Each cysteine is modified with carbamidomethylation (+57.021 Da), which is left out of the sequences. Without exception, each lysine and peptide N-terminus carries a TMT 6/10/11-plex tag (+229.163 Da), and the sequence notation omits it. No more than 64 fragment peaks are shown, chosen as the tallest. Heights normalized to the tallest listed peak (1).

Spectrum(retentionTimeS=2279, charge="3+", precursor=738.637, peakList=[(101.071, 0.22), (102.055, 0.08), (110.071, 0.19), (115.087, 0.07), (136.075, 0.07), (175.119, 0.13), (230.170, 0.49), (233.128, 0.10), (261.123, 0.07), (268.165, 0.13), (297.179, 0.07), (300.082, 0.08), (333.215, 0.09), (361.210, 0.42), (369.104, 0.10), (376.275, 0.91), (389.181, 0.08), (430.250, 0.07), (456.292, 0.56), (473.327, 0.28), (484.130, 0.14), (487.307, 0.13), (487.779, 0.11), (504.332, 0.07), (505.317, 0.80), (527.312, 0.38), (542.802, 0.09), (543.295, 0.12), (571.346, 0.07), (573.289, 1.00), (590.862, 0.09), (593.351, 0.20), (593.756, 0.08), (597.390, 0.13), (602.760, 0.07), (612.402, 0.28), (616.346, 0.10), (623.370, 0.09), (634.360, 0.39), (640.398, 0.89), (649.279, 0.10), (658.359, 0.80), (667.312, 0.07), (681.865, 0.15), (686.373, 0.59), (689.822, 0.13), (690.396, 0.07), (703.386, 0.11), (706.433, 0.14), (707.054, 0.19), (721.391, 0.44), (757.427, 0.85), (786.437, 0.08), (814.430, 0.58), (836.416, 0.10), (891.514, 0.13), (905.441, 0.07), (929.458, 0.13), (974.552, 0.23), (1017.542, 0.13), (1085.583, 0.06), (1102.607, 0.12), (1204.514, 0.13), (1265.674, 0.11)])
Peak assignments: 376.28 y_1 | 505.32 y_2 | 634.36 y_3 | 721.39 y_4 | 836.42 y_5 | 361.21 b_1 | 573.29 b_3 | 686.37 b_4 | 814.43 b_5 | 929.46 b_6 | 487.31 y_2-H2O | 616.35 y_3-H2O | 703.39 y_4-H2O | 905.44 y_6-H3PO4 | 333.22 a_1 | 786.44 a_5 | 101.07 imm Q | 102.06 imm E | 230.17 intact tag
ID: MPDLQDS[+79.9663]DS[+79.9663]DSEEK (0.99)
Modifications: phosphorylation on S7 and phosphorylation on S9; Formula: C78[13C]8H140N18[15N]2O41P2S; Calculated monoisotopic mass: 2212.8890 Da; Matched intensity: 45%; Bonds covered: 10 of 13; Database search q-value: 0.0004; Protein: Nop14-like (nop14, Q6DRP8); Position in protein: 138-151; Taxon: Danio rerio; Order taken from the database: P2-D3, S7-S9

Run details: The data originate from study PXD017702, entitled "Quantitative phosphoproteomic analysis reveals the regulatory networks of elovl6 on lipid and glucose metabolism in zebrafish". Species: Danio rerio. Conditions of this sample: material: liver; extract: IMAC phosphopeptide enrichment; tmt mix: wild type and elovl6 knockout livers. Digestion protease: trypsin. Measured on Q Exactive Plus (HCD).